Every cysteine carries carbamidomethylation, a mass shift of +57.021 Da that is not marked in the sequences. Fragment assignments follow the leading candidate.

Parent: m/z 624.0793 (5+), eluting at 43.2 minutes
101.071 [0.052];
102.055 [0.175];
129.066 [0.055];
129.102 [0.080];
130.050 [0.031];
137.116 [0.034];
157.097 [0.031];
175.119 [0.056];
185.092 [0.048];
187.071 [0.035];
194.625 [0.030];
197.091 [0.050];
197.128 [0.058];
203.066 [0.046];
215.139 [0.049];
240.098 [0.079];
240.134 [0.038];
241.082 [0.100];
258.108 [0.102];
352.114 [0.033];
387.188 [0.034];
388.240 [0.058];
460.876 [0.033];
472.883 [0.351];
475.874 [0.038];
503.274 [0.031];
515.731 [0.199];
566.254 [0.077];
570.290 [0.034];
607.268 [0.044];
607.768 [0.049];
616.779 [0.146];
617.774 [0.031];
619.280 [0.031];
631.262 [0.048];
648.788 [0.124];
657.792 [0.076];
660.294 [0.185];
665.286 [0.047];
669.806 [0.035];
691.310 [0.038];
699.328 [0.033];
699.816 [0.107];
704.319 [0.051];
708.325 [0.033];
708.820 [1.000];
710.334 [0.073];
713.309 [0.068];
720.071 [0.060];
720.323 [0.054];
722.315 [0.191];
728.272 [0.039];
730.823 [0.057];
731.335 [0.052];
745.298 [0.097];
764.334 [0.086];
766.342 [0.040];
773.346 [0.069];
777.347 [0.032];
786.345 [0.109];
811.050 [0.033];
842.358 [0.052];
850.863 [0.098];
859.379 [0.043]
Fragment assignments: 175.119 is y1 +R, 388.240 is y3 +GR, 194.625 is y3++, 503.274 is y4 +D, 515.731 is y9++, 566.254 is y10++ +T, 616.779 is y11++ +T, 660.294 is y12++ +S, 708.820 is y13++ +P, 472.883 is y13+++, 773.346 is y14++ +E, 387.188 is b3 +KEE, 631.262 is b5 +ED, 745.298 is b6 +N, 842.358 is b7 +P, 607.268 is b11++, 657.792 is b12++ +T, 722.315 is b13++ +E, 786.345 is b14++ +Q, 850.863 is b15++ +E, 607.768 is y11-H2O++, 699.816 is y13-H2O++, 764.334 is y14-H2O++, 240.134 is b2-H2O, 185.092 is b3-H2O++, 728.272 is b6-NH3, 648.788 is b12-H2O++, 713.309 is b13-H2O++, 777.347 is b14-H2O++, 187.071 is int. GE, 240.098 is int. EQ-H2O, 258.108 is int. EQ, 570.290 is int. PKGEGT, 101.071 is Imm-Q, 102.055 is Imm-E
Candidates, best first:
  KEEEDNPKGEGTEQEPSTTPEADDDGRR (prob. 0.99)
Precursor mass error: +4.8 ppm; Share of listed intensity explained: 75%; Cleavages seen: 16 of 27; From protein: Cleavage and polyadenylation specificity factor subunit 1 (CPSF1, Q10570); Taxon: Homo sapiens; Measured neutral mass: 3115.360 Da; Order not fixed by the main ion series: K1-E3, E4-D5, K8-G11, P20-D24, G26-R27

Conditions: The sample was sourced from Homo sapiens. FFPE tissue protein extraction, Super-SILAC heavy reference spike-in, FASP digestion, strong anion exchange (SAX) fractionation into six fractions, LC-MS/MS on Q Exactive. Recorded for this sample: material: prostate tissue (FFPE radical prostatectomy); extract: whole cell protein extract, SAX fractionated; method: Super-SILAC spike-in reference, Q Exactive. The sample was digested using trypsin. Precursor fragmentation: HCD.